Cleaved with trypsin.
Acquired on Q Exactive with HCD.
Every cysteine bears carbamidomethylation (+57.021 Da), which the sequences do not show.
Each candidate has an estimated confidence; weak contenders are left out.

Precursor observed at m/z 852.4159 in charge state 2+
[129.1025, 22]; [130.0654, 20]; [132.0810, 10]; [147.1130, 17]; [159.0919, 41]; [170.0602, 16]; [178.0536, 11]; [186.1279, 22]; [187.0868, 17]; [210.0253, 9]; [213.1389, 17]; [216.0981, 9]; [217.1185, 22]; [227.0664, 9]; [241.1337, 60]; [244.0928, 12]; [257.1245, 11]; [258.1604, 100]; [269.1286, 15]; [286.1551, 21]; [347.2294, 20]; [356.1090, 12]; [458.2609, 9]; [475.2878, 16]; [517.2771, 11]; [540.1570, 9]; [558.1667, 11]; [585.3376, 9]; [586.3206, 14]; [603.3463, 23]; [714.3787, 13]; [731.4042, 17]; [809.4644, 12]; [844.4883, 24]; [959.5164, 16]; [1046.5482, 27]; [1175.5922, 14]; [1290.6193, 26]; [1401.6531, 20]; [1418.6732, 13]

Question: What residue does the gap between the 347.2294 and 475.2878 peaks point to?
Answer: The residue mass of glutamine (Q) is 128.0586, which matches the gap of 128.0584.

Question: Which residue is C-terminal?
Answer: Lysine, written K.

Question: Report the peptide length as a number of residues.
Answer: Residues: 14.

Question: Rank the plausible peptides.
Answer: WVQDESDLQQQSLK
Confidence in the match: confident, 99%

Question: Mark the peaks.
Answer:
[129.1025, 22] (y1-18); [130.0654, 20] (?); [132.0810, 10] (?); [147.1130, 17] (y1); [159.0919, 41] (imm W); [170.0602, 16] (?); [178.0536, 11] (?); [186.1279, 22] (?); [187.0868, 17] (?); [210.0253, 9] (?); [213.1389, 17] (?); [216.0981, 9] (int(QS)); [217.1185, 22] (?); [227.0664, 9] (?); [241.1337, 60] (?); [244.0928, 12] (int(QD)); [257.1245, 11] (int(QQ)); [258.1604, 100] (a2); [269.1286, 15] (?); [286.1551, 21] (b2); [347.2294, 20] (y3); [356.1090, 12] (?); [458.2609, 9] (y4-17); [475.2878, 16] (y4); [517.2771, 11] (?); [540.1570, 9] (?); [558.1667, 11] (?); [585.3376, 9] (y5-18); [586.3206, 14] (y5-17); [603.3463, 23] (y5); [714.3787, 13] (y6-17); [731.4042, 17] (y6); [809.4644, 12] (?); [844.4883, 24] (y7); [959.5164, 16] (y8); [1046.5482, 27] (y9); [1175.5922, 14] (y10); [1290.6193, 26] (y11); [1401.6531, 20] (y12-17); [1418.6732, 13] (y12)

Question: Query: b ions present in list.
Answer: b2.

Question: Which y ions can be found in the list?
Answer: y1, y3, y4, y5, y6, y7, y8, y9, y10, y11 and y12.

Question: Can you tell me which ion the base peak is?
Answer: The peak at m/z 258.1604 is the ion a2, which here means the first 2 residues (WV), charge 1+, minus CO.

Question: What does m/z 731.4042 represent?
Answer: mz=731.4042; ion=y6; description=the last 6 residues (QQQSLK), charge 1+